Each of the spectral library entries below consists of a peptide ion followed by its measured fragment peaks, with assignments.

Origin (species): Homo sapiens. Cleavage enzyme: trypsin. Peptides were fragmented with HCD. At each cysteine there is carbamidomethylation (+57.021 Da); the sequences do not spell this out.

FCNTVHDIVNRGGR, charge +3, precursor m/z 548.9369
110.071:21 immonium H
120.081:100 immonium F
129.102:12
133.043:7 immonium C(cam)
136.075:9
165.102:41
175.119:13 y1
185.164:15
191.117:9
212.102:12
230.077:15
253.092:7 int HD
297.118:10
308.105:14 b2
386.232:24 y7^2
443.745:12 y8^2
454.301:30
472.287:16
493.274:11
494.240:10
503.761:10 y9-NH3^2
512.275:42 y9^2
561.808:23 y10^2
585.370:10
612.332:28 y11^2
640.286:14
660.348:7 y12-H2O^2
660.842:25 y12-NH3^2
669.354:69 y12^2
713.429:8
719.369:22
740.857:10 y13-NH3^2
749.369:32 y13^2
768.344:23
771.456:9 y7
784.465:11
869.457:11 y8-NH3
887.470:8
943.434:7
1001.511:9
Assignment confidence: almost certain

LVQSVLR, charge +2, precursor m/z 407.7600
129.102:6
131.118:5
147.113:5
157.134:6
158.093:6 y1-NH3
175.119:36 y1
185.130:7
185.165:98 a2
196.145:6
197.128:3
198.088:4
201.124:6
213.160:16 b2
225.124:4
228.135:4 int VQ
242.150:4
258.145:5
271.177:10 y2-NH3
272.173:4
276.156:4
288.203:14 y2
292.679:25 y5-H2O^2
297.156:7 int VQS-H2O
301.187:4
315.167:5 int VQS
373.221:3
387.272:8 y3
389.239:6
410.242:3 b4-H2O
474.304:50 y4
531.290:5
567.326:4
573.352:13
584.352:27 y5-H2O
585.341:35 y5-NH3
602.362:100 y5
604.349:7
630.357:3
684.393:7
701.429:16 y6
Assignment confidence: highly likely
Other possibilities: IVQSVLR (less likely)

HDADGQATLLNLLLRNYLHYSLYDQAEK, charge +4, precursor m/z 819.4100
110.072:100 immonium H
147.113:18 y1
253.093:63 b2
389.659:24 b8-H2O^2
398.664:16 b8^2
439.157:18 b4
446.200:24 b9-H2O^2
475.251:23 y4
624.239:23 b6
627.292:33 y10^2
695.275:18 b7
720.382:47 b19^3
753.339:25 y6
774.734:24 b20^3
778.308:17 b8-H2O
796.321:22 b8
803.753:15 b21^3
814.919:27 precursor-H2O^4
815.164:60 precursor-NH3^4
815.414:54 precursor-NH3^4 isotope
832.491:18
866.420:16 y7
873.460:21 b16^2
909.404:17 b9
934.476:36
941.003:16
946.497:24
953.459:66 y8
955.000:39 b17^2
997.545:17
1000.839:21
1002.532:15 b18-H2O^2
1008.523:28
1011.543:79 b18^2
1013.521:16 y16^2
1046.533:24 y27^3
1116.521:55 y9
1127.086:31 y18^2
1183.635:28 y19^2
1253.586:16 y10
Assignment confidence: highly likely